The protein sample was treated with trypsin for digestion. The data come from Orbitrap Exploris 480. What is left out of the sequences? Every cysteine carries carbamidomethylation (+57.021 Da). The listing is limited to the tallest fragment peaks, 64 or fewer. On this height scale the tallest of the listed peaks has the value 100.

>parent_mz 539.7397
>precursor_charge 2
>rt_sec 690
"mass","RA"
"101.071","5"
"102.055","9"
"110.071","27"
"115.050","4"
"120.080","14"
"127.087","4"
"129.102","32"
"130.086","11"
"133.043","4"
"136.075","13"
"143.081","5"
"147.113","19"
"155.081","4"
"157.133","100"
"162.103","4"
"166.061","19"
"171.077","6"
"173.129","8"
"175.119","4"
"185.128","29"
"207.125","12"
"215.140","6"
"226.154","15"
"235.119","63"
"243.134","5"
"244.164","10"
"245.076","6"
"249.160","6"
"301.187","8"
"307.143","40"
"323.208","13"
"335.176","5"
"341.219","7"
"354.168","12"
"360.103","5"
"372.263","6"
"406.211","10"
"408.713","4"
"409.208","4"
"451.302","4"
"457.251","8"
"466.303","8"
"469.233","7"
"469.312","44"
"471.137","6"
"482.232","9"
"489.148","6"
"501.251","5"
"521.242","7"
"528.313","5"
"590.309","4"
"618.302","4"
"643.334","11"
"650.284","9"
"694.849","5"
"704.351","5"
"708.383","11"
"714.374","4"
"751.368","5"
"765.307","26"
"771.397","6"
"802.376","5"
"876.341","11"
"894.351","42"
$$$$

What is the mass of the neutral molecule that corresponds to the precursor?
Result 1077.465 Da; calc: (m/z − 1.00728) × 2.

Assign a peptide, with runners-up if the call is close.
ALEDEDVCK - confident

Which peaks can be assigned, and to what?
147.113 is y1, 307.143 is y2, 406.211 is y3, 521.242 is y4, 650.284 is y5, 765.307 is y6, 894.351 is y7, 185.128 is b2, 129.102 is y1-H2O, 130.086 is y1-NH3, 876.341 is y7-H2O, 157.133 is a2, 360.103 is int. DED, 489.148 is int. EDED, 102.055 is imm. E, 133.043 is imm. C(cam)

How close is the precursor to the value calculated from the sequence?
The error is 0.0 ppm, given a calculated m/z of 539.7397.

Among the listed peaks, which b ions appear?
b2.

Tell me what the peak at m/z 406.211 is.
Ion y3 is the peak at m/z 406.211: the last 3 residues (VCK), charge 1+.

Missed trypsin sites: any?
Zero missed sites.